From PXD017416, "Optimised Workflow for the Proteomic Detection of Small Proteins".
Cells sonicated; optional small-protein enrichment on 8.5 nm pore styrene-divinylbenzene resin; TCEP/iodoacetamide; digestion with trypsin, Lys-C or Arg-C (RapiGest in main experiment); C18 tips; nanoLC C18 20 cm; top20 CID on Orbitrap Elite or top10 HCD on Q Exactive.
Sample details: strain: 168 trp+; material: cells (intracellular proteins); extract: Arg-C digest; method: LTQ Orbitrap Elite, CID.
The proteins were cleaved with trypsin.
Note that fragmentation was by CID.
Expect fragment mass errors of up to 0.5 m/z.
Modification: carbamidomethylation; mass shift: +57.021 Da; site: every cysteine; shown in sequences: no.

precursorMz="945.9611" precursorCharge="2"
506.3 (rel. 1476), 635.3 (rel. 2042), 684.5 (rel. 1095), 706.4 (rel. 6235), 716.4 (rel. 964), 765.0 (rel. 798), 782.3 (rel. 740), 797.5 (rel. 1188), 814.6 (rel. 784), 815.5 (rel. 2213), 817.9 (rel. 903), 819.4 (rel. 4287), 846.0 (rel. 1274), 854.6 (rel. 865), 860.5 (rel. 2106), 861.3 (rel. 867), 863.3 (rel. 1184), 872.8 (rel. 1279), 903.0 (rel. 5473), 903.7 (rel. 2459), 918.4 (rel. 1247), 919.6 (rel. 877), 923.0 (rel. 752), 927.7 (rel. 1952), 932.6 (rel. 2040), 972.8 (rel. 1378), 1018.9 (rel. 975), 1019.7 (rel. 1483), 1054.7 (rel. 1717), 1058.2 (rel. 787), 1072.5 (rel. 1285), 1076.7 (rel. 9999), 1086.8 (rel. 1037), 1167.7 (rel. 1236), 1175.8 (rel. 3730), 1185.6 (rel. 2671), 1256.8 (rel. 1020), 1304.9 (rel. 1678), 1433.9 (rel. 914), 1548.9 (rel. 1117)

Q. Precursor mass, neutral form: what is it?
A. Computed: 1889.908 Da. Method: (m/z − 1.00728) × 2.

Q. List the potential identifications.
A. ISAADEEVGSLIAEAMER
Confidence in the match: almost certain, 99%

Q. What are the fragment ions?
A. {"506.3": "y4", "635.3": "y5", "706.4": "y6", "819.4": "y7", "932.6": "y8", "1019.7": "y9", "1076.7": "y10", "1175.8": "y11", "1304.9": "y12", "1433.9": "y13", "1548.9": "y14", "846.0": "y16²⁺", "716.4": "b7", "815.5": "b8", "1072.5": "b11", "1185.6": "b12", "1256.8": "b13", "797.5": "b8-H2O", "854.6": "b9-H2O", "1054.7": "b11-H2O", "1167.7": "b12-H2O"}

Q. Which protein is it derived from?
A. Chaperonin GroEL (groEL, P28598), residues 149 to 166; number of other genes with the same peptide: 1.